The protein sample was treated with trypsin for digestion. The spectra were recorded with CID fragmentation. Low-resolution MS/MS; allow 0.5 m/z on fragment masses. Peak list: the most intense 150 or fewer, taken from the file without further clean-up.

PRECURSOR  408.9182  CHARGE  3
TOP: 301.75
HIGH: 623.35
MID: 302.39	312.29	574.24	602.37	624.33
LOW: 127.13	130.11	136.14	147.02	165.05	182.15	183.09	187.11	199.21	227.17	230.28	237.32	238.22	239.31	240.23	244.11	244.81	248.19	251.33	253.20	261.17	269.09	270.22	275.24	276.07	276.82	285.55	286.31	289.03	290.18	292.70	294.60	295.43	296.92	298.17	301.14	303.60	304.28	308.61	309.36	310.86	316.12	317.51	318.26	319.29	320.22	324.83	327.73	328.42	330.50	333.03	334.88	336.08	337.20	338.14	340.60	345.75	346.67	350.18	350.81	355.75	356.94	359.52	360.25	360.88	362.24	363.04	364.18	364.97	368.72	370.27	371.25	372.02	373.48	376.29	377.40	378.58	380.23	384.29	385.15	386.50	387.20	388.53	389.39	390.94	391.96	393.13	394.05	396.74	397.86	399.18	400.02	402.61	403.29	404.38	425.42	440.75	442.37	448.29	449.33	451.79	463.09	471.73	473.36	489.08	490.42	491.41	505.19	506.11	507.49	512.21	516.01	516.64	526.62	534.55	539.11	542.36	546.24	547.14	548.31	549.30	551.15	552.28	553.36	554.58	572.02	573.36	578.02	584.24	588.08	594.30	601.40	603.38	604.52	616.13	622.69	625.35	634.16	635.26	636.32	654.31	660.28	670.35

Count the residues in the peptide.
8 amino acid residues.

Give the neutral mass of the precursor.
The expression (m/z − 1.00728) × 3 evaluates to 1223.733 Da.

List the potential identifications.
  (tmt)-APPGAPEK(tmt) (confidence 0.98)

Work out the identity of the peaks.
301.75 is y3++, 623.35 is b5, 624.33 is b5 M+1, 312.29 is b5++, 602.37 is y3, 552.28 is b4, 376.29 is y1, 301.14 is b1, 603.38 is y3 M+1, 377.40 is y1 M+1, 553.36 is b4 M+1

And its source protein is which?
Synaptophysin (SYP, P08247), residues 235 to 242.